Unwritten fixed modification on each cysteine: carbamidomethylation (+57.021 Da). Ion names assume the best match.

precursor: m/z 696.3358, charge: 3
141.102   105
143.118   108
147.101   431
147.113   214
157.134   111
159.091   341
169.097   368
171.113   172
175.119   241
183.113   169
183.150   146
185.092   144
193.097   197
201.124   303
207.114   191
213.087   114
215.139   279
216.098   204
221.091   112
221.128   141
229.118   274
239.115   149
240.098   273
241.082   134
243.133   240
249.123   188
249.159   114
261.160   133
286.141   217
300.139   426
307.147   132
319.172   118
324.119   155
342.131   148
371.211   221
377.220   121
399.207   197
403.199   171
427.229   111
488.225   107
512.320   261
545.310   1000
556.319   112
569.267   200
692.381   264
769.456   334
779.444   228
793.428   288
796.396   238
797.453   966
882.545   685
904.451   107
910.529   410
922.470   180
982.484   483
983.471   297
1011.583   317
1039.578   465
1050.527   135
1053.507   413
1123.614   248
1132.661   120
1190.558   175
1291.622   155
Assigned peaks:
m/z 175.119: y1
m/z 319.172: y3
m/z 569.267: y5
m/z 982.484: y8
m/z 1053.507: y9
m/z 1190.558: y10
m/z 229.118: b2
m/z 286.141: b3
m/z 796.396: b7
m/z 1291.622: b11
m/z 201.124: a2
m/z 159.091: immonium W
Likeliest peptide: LDGYVFTTHAWVQSYGSR
Certainty: 0.99
Mods: none
Molecular formula: C96H135N25O28
Theoretical neutral mass: 2085.9908 Da
Precursor mass error: -2.5 ppm
Share of listed intensity explained: 20%
From protein: 5-methyltetrahydropteroyltriglutamate--homocysteine S-methyltransferase (MMYC01_210175, A0A175VRB1)
Taxon: Madurella mycetomatis
Precursor neutral mass: 2085.986 Da
Residues whose order the peaks leave open: L1-D2, Y4-T7, V12-Q13, S14-Y15, G16-S17
Probably co-isolated: IELRPTSIEQETFPAMVK (3+, m/z 697.04): y1 147.113, b2 243.133, y3 377.220, b4 512.320, y5 545.310, y6 692.381, y7 793.428, b7 797.453, y8 922.470, b9 1039.578, y9 1050.527

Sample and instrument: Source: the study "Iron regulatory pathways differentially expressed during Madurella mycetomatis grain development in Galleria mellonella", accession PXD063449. The analysed material came from Madurella mycetomatis. Digested with trypsin. Precursors were fragmented using HCD; instrument: Q Exactive.